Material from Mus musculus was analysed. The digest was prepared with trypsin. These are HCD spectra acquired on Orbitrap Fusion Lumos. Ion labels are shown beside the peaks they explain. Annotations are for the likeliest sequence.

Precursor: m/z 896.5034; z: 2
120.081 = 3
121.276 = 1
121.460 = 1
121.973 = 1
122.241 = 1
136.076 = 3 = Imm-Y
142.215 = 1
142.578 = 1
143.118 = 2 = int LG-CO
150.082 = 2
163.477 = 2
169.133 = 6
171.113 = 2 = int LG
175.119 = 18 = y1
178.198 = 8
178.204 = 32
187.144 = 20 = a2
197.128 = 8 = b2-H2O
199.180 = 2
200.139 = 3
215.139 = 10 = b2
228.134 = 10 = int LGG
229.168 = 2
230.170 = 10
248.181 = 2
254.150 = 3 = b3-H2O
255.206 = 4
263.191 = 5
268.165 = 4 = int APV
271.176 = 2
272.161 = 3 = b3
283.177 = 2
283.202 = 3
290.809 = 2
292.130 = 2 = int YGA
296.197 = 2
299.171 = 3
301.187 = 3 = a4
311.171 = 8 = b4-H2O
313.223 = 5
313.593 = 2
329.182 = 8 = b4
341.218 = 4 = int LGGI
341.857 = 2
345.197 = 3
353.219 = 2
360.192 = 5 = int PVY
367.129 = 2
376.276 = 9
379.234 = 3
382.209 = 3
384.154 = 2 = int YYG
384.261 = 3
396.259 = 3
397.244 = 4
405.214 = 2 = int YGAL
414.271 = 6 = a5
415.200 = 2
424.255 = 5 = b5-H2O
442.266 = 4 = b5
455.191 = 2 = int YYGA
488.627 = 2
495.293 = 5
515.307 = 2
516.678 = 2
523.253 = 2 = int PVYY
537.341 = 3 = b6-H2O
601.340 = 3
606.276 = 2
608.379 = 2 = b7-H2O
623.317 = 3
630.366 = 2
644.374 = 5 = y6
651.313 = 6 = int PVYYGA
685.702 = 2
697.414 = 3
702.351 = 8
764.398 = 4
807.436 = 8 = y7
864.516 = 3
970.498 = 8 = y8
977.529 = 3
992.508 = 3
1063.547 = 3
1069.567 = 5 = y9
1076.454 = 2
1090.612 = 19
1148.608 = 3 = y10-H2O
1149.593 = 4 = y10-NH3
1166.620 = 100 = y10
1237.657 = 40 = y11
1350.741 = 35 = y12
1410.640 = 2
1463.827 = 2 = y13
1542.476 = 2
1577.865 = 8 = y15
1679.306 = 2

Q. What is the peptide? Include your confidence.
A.
#1 TLGGILAPVYYGALIDR: firm, 99%

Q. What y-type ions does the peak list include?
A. y1, y6, y7, y8, y9, y10, y11, y12, y13 and y15.

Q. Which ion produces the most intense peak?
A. m/z: 1166.620 | Ion: y10 | Description: the last 10 residues (PVYYGALIDR), charge 1+

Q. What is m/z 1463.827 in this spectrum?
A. The ion y13 accounts for m/z 1463.827: the last 13 residues (ILAPVYYGALIDR), charge 1+.

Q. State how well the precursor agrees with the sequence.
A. Calculated m/z: 896.5038; error: -0.5 ppm.